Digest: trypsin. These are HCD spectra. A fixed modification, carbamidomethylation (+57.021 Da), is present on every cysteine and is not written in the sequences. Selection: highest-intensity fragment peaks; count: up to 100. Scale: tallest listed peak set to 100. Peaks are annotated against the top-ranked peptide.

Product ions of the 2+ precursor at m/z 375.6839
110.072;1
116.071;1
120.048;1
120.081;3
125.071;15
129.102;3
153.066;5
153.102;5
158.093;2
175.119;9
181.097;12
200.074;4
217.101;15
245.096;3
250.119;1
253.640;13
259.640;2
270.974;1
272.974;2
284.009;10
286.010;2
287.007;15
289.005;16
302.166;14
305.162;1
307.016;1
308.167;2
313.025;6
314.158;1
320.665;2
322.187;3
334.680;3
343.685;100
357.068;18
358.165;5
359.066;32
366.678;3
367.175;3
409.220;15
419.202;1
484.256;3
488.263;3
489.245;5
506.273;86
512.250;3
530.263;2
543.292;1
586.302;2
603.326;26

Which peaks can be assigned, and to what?
a1 = 120.048, imm F = 120.081, y1-NH3 = 158.093, y1 = 175.119, b2-CH4SO = 181.097, a2 = 217.101, b2 = 245.096, y4++ = 253.640, y5++ = 302.166, y2-NH3 = 305.162, y2 = 322.187, precursor-CH4SO++ = 343.685, precursor-H2O++ = 366.678, y3 = 409.220, y4-H2O = 488.263, y4-NH3 = 489.245, y4 = 506.273, b5-CH4SO = 512.250, y5-NH3 = 586.302, y5 = 603.326

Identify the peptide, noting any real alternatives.
M(ox)PPSFR, probability 0.99

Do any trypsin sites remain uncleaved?
Missed sites: 0.

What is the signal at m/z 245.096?
The identity of the m/z 245.096 peak is b2: the first 2 residues (MP), charge 1+.

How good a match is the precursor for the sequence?
The error is +0.3 ppm, given a calculated m/z of 375.6838.